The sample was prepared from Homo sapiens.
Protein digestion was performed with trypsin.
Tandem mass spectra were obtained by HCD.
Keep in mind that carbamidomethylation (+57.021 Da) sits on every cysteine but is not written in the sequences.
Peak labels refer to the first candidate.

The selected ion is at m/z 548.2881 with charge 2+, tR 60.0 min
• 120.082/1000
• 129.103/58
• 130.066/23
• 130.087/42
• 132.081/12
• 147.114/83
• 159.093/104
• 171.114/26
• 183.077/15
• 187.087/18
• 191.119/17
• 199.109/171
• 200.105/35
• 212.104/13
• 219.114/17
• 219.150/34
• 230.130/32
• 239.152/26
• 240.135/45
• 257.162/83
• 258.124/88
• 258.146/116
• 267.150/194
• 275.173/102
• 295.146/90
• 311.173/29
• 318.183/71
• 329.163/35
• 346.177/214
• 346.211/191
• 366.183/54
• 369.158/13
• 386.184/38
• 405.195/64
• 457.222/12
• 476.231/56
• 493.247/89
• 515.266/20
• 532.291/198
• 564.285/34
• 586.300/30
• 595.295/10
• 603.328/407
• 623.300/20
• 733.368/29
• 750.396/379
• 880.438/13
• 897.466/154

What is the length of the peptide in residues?
Peptide length = 9 residues.

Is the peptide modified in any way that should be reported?
Yes, specifically acetylation on the N-terminus.

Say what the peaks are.
147.11	y1 +K
275.17	y2 +Q
346.21	y3 +A
532.29	y4 +W
603.33	y5 +A
750.40	y6 +F
897.47	y7 +F
199.11	b2 +(+42.01)-GV
346.18	b3 +F
493.25	b4 +F
564.29	b5 +A
129.10	y1-H2O
130.09	y1-NH3
257.16	y2-H2O
258.15	y2-NH3
515.27	y4-NH3
586.30	y5-NH3
733.37	y6-NH3
880.44	y7-NH3
171.11	a2
318.18	a3
191.12	int(FA-CO)
200.11	int(AQ)
219.11	int(FA)
230.13	int(AW-CO)
258.12	int(AW)
267.15	int(FF-CO)
295.15	int(FF)
329.16	int(AWA)
366.18	int(FFA)
386.18	int(WAQ)
405.20	int(FAW)
457.22	int(AWAQ)
476.23	int(FAWA)
120.08	F immonium
159.09	W immonium

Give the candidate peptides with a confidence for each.
(+42.01)-GVFFAWAQK, 99%

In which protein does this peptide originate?
Phenylethanolamine N-methyltransferase (PNMT, P11086), residues 271 to 279.

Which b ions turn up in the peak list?
b2, b3, b4 and b5.